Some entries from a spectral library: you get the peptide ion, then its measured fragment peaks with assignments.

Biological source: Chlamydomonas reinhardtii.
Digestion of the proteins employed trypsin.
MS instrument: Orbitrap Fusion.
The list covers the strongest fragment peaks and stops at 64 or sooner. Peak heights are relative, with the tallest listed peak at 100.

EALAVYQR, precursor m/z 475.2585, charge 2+
[
- 120.081 (19)
- 129.102 (27)
- 136.062 (33)
- 136.076 (16) (Imm-Y)
- 141.102 (16)
- 150.768 (15)
- 150.775 (16)
- 150.788 (21)
- 152.057 (19)
- 157.133 (21)
- 173.092 (18) (a2)
- 175.119 (45) (y1)
- 183.076 (28) (b2-H2O)
- 185.128 (15)
- 190.587 (15)
- 207.112 (61)
- 215.139 (24)
- 222.448 (15)
- 225.325 (15)
- 235.108 (18)
- 238.119 (15)
- 255.358 (16)
- 261.155 (17)
- 268.165 (18)
- 286.306 (15)
- 296.160 (26) (b3-H2O)
- 307.864 (15)
- 314.171 (15) (b3)
- 319.432 (16)
- 320.644 (16)
- 367.198 (18) (b4-H2O)
- 378.727 (15)
- 385.141 (17)
- 402.775 (15)
- 412.671 (16)
- 416.213 (44)
- 425.209 (30)
- 437.762 (16)
- 440.709 (15)
- 466.241 (81) (y3)
- 478.353 (15)
- 488.906 (17)
- 497.013 (16)
- 504.222 (15)
- 508.599 (15)
- 517.661 (16)
- 555.528 (15)
- 565.308 (85) (y4)
- 574.294 (18)
- 616.995 (17)
- 636.347 (100) (y5)
- 669.845 (15)
- 673.362 (19)
- 727.586 (15)
- 730.409 (17)
- 737.802 (17)
- 749.430 (30) (y6)
- 815.121 (17)
- 822.065 (19)
- 835.374 (20)
- 854.873 (18)
- 891.099 (20)
- 925.123 (18)
- 956.212 (15)
]
Conf.: 0.99

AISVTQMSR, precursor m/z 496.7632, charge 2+
[
- 129.102 (4)
- 136.076 (7)
- 147.113 (5)
- 152.057 (5)
- 157.134 (63) (a2)
- 159.113 (10)
- 171.149 (13)
- 173.128 (11) (internal IS-CO)
- 175.119 (8) (y1)
- 185.128 (20) (b2)
- 187.052 (4)
- 187.144 (6)
- 201.123 (4) (internal IS)
- 215.138 (6)
- 254.149 (6) (b3-H2O)
- 258.145 (5)
- 271.863 (4)
- 272.160 (10) (b3)
- 281.149 (4)
- 282.153 (5)
- 305.765 (4)
- 311.652 (8) (y5^2+)
- 341.218 (4)
- 347.053 (4)
- 352.044 (4)
- 353.218 (5) (b4-H2O)
- 372.011 (4)
- 372.449 (4)
- 393.191 (6) (y3)
- 396.818 (5)
- 407.787 (4)
- 422.247 (4)
- 454.873 (4)
- 458.319 (4)
- 461.549 (4)
- 478.822 (6)
- 521.249 (7) (y4)
- 538.963 (4)
- 540.160 (4)
- 552.104 (4)
- 563.849 (4)
- 566.741 (4)
- 585.212 (4)
- 622.298 (39) (y5)
- 622.669 (4)
- 646.262 (4)
- 651.244 (4)
- 672.468 (4)
- 681.601 (4)
- 721.364 (6) (y6)
- 762.401 (4)
- 766.177 (4)
- 767.364 (4)
- 772.031 (4)
- 794.072 (4)
- 794.405 (19)
- 803.919 (4)
- 808.398 (100) (y7)
- 849.311 (4)
- 852.453 (4)
- 867.534 (4)
- 879.145 (4)
- 893.474 (6)
- 929.205 (4)
]
Conf.: 0.99

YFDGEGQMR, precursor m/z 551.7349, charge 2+
[
- 120.081 (22) (Imm-F)
- 136.076 (70) (Imm-Y)
- 157.134 (8)
- 175.119 (10) (y1)
- 183.077 (3)
- 183.113 (2)
- 185.128 (7)
- 200.103 (5)
- 200.140 (2)
- 229.118 (3)
- 246.156 (6)
- 283.144 (62) (a2)
- 304.394 (2)
- 306.159 (3) (y2)
- 311.139 (13) (b2)
- 313.187 (18)
- 314.762 (2)
- 355.069 (2)
- 357.046 (2)
- 359.240 (3)
- 371.192 (3)
- 412.509 (2)
- 426.165 (6) (b3)
- 434.218 (3) (y3)
- 439.358 (2)
- 445.140 (2)
- 446.272 (8)
- 449.740 (13)
- 458.745 (4)
- 459.248 (7)
- 474.211 (2) (y4-NH3)
- 485.751 (3)
- 491.239 (22) (y4)
- 494.265 (3)
- 504.574 (2)
- 546.962 (2)
- 575.314 (3)
- 583.653 (2)
- 586.679 (2)
- 620.283 (6) (y5)
- 654.867 (2)
- 677.304 (52) (y6)
- 689.060 (2)
- 689.358 (26)
- 698.432 (2)
- 745.838 (2)
- 761.532 (2)
- 774.320 (6) (y7-H2O)
- 774.839 (2)
- 775.305 (3) (y7-NH3)
- 788.426 (25)
- 792.102 (2)
- 792.330 (100) (y7)
- 813.324 (2)
- 833.369 (2)
- 899.460 (4)
- 916.483 (11)
- 939.399 (24) (y8)
- 987.521 (4)
- 988.524 (5)
- 993.038 (2)
- 1007.523 (2)
- 1062.929 (2)
- 1099.852 (2)
]
Conf.: 0.99

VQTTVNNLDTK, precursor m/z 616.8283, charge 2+
[
- 150.768 (16)
- 150.772 (23)
- 150.776 (16)
- 150.786 (36)
- 150.791 (17)
- 150.795 (14)
- 150.800 (16)
- 152.057 (13)
- 164.894 (13)
- 210.462 (14)
- 211.108 (34) (b2-NH3)
- 228.134 (49) (b2)
- 228.460 (13)
- 248.160 (14) (y2)
- 271.095 (13)
- 327.152 (13)
- 329.182 (14) (b3)
- 331.557 (13)
- 352.917 (15)
- 362.166 (13)
- 365.692 (14)
- 383.741 (13)
- 415.616 (13)
- 419.126 (15)
- 419.507 (16)
- 423.509 (13)
- 438.845 (14)
- 439.526 (13)
- 478.381 (13)
- 495.666 (15)
- 504.360 (13)
- 550.888 (14)
- 578.667 (14)
- 583.215 (14)
- 638.819 (18)
- 674.839 (16)
- 704.358 (24) (y6)
- 724.003 (13)
- 736.552 (16)
- 755.068 (14)
- 797.456 (13)
- 803.429 (31) (y7)
- 803.637 (13)
- 812.434 (13)
- 838.875 (13)
- 884.890 (13)
- 892.771 (16)
- 904.472 (31) (y8)
- 928.169 (14)
- 967.331 (14)
- 987.504 (18) (y9-H2O)
- 989.432 (15)
- 992.698 (14)
- 1005.522 (100) (y9)
- 1016.983 (14)
- 1068.506 (14)
- 1084.049 (14)
- 1106.109 (13)
- 1131.016 (14)
- 1150.948 (13)
- 1200.417 (13)
- 1209.799 (13)
- 1212.938 (14)
- 1219.886 (13)
]
Conf.: 0.99

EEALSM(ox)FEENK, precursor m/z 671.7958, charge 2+
[
- 152.056 (17)
- 173.485 (49)
- 175.119 (16)
- 199.071 (15)
- 216.097 (26)
- 224.834 (14)
- 226.082 (23)
- 231.871 (14)
- 241.081 (33) (b2-H2O)
- 244.092 (37)
- 246.507 (13)
- 259.092 (37) (b2)
- 260.147 (16)
- 261.155 (15) (y2)
- 266.150 (14)
- 288.246 (13)
- 312.119 (14) (b3-H2O)
- 330.129 (18) (b3)
- 339.815 (14)
- 345.296 (13)
- 347.255 (14)
- 397.207 (17)
- 417.389 (13)
- 419.832 (14)
- 446.191 (12)
- 450.691 (15) (y7^2+)
- 475.441 (13)
- 531.484 (13)
- 532.065 (13)
- 551.848 (13)
- 561.414 (13)
- 584.822 (14)
- 597.764 (14)
- 604.774 (16)
- 605.752 (13)
- 618.281 (19)
- 620.178 (13)
- 632.325 (13)
- 666.309 (30) (y5)
- 693.882 (13)
- 704.069 (13)
- 719.769 (14)
- 766.409 (15)
- 813.345 (13) (y6)
- 836.377 (31) (y7-CH4SO)
- 882.467 (15)
- 900.376 (100) (y7)
- 911.817 (13)
- 924.165 (13)
- 924.479 (21)
- 972.843 (14)
- 1001.746 (13)
- 1010.977 (13)
- 1011.509 (41)
- 1013.460 (36) (y8)
- 1057.298 (13)
- 1074.598 (13)
- 1084.498 (28) (y9)
- 1098.542 (59)
- 1122.778 (13)
- 1169.432 (13)
- 1238.315 (15)
- 1268.380 (14)
- 1271.029 (13)
]
Conf.: 0.99

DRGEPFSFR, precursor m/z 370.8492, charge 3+
[
- 111.044 (8)
- 115.087 (3)
- 116.071 (3)
- 120.081 (41) (Imm-F)
- 129.055 (20)
- 147.065 (10)
- 158.093 (9) (y1-NH3)
- 175.119 (30) (y1)
- 181.097 (2)
- 187.071 (2) (internal GE)
- 190.098 (4)
- 205.113 (3) (y3^2+)
- 207.113 (26) (internal FS-CO)
- 212.103 (2)
- 217.134 (6)
- 227.103 (2) (internal EP)
- 229.603 (3) (b4^2+)
- 235.108 (7) (internal FS)
- 255.109 (14) (b2-NH3)
- 255.127 (16)
- 264.132 (3)
- 268.978 (10)
- 272.135 (12) (b2)
- 278.130 (6) (b5^2+)
- 284.124 (3) (internal GEP)
- 285.009 (51)
- 295.103 (2)
- 299.062 (3)
- 301.162 (4) (a3)
- 303.020 (5)
- 305.161 (10) (y2-NH3)
- 306.150 (2)
- 312.130 (4) (b3-NH3)
- 315.177 (7)
- 318.168 (2) (y5-H2O^2+)
- 322.187 (17) (y2)
- 327.174 (4) (y5^2+)
- 328.661 (2)
- 329.157 (15) (b3)
- 343.172 (6) (internal RGE)
- 353.157 (5)
- 355.070 (66)
- 373.081 (4)
- 374.182 (3)
- 379.208 (2)
- 391.209 (3) (y3-H2O)
- 392.193 (5) (y3-NH3)
- 404.204 (2)
- 409.219 (100) (y3)
- 419.204 (2)
- 423.163 (3)
- 430.204 (35) (a4)
- 440.189 (18) (b4-H2O)
- 440.225 (2) (internal RGEP)
- 458.199 (94) (b4)
- 538.277 (9) (y4-H2O)
- 555.252 (27) (b5)
- 556.287 (32) (y4)
- 560.246 (5)
- 635.330 (2) (y5-H2O)
- 653.340 (5) (y5)
- 656.315 (2)
- 674.326 (4) (a6)
- 702.323 (3) (b6)
]
Conf.: 0.99